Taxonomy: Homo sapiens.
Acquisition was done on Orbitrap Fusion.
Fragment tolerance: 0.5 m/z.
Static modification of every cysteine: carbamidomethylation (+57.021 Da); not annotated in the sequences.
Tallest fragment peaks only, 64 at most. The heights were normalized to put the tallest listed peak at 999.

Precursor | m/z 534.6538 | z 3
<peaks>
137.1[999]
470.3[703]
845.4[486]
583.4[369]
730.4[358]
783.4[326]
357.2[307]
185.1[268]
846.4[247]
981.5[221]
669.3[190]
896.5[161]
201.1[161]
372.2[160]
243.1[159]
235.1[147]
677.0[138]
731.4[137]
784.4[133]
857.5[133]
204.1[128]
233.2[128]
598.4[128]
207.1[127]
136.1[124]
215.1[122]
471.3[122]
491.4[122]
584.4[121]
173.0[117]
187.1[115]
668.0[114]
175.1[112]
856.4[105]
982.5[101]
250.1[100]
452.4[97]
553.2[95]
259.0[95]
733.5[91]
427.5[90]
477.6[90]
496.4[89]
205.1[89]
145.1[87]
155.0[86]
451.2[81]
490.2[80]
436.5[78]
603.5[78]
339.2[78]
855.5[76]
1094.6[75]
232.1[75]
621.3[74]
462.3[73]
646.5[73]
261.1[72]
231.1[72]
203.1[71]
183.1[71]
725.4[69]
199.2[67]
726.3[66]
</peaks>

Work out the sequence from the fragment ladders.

The precursor ion (m/z 534.6538, charge 3+) has a neutral mass of 1600.940 Da.

Start at 19.018 (water plus a proton) and follow the y series from the C-terminus:
y? 185.1: +166.1 = a gap that this step does not resolve
y? 357.2: +172.1 = a gap that fits A + T, or D + G (order open)
y? 470.3: +113.1 = L/I
y? 583.4: +113.1 = L/I
y? 730.4: +147.0 = F
y? 845.4: +115.0 = D
y? 981.5: +136.1 = a gap that this step does not resolve
y? 1094.6: +113.1 = L/I
Last y ion to whole peptide (MH+): 507.3 = a gap that this step does not resolve

Series: b; read from: N-terminus; start: a proton (1.007):
b? 250.1: +249.1 = a gap that this step does not resolve
b? 621.3: +371.2 = a gap that this step does not resolve

The complement of y 1094.6 lies 258.3 from b 250.1: a gap consistent with E + E

Result: [249.1][258.3]L[136.1]DFLL[172.1][166.1], incomplete where a mass is shown. Any L could be I.

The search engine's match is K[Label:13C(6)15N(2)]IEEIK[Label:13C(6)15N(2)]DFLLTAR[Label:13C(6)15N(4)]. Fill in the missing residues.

249.1 = K[Label:13C(6)15N(2)]I (calculated 249.193)
258.3 = EE (calculated 258.085)
136.1 = K[Label:13C(6)15N(2)] (calculated 136.109)
172.1 = TA (calculated 172.085)
166.1 = R[Label:13C(6)15N(4)] (calculated 166.109)
Total: 1600.940 Da calculated, 1600.940 Da from the precursor.

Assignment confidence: confident
Fragment annotation: 470.3: y4; 845.4: y7; 583.4: y5; 730.4: y6; 357.2: y3; 185.1: y1; 846.4: y7 iso1; 981.5: y8; 677.0: y11^2+; 731.4: y6 iso1; 233.2: b2-NH3; 471.3: y4 iso1; 491.4: y8^2+; 584.4: y5 iso1; 668.0: y11-H2O^2+; 982.5: y8 iso1; 250.1: b2; 733.5: y12^2+; 490.2: b4-H2O; 339.2: y3-H2O; 855.5: b7-NH3; 1094.6: y9; 232.1: b2-H2O; 621.3: b5